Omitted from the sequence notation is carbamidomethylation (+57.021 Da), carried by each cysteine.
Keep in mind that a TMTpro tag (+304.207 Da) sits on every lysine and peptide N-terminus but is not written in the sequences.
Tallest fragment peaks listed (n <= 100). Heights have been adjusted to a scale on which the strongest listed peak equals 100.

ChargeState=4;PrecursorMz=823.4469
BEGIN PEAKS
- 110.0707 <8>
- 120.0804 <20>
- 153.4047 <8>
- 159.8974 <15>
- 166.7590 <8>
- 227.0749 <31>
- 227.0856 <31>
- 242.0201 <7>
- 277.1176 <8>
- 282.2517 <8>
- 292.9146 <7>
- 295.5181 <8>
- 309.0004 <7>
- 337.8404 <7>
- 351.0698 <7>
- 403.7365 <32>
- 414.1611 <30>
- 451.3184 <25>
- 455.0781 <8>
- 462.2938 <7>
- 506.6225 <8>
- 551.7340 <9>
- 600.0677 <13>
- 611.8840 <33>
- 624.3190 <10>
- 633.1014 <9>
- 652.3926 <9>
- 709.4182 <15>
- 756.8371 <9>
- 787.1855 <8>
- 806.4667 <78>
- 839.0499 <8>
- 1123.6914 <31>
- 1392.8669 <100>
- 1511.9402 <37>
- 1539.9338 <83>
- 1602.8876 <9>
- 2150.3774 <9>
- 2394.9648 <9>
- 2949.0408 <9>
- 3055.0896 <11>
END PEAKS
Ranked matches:
1. DKGLTVLGFPSNDFQQEPGNSK (prob. 0.90)
Modifications: only the fixed ones
Elemental formula: C128[13C]21H235N31[15N]6O45
Precursor mass error: -5.4 ppm
Bonds covered: 8 of 21
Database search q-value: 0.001
Neutral mass: 3289.758 Da
Stretches of unproven order: D1-T5, L7-G8, P10-E17, N20-S21
Fragment matches: 120.0804: imm(F), 403.7365: y5^2, 414.1611: internal-PSND, 451.3184: y1, 611.8840: b6^2, 652.3926: y3, 709.4182: y4, 806.4667: y5, 1123.6914: b5, 1392.8669: b8, 1511.9402: a9, 1539.9338: b9

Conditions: Cleavage enzyme: trypsin. For these measurements the instrument was Orbitrap Exploris 480. The software merged each recognised isotope cluster into one peak at charge 1.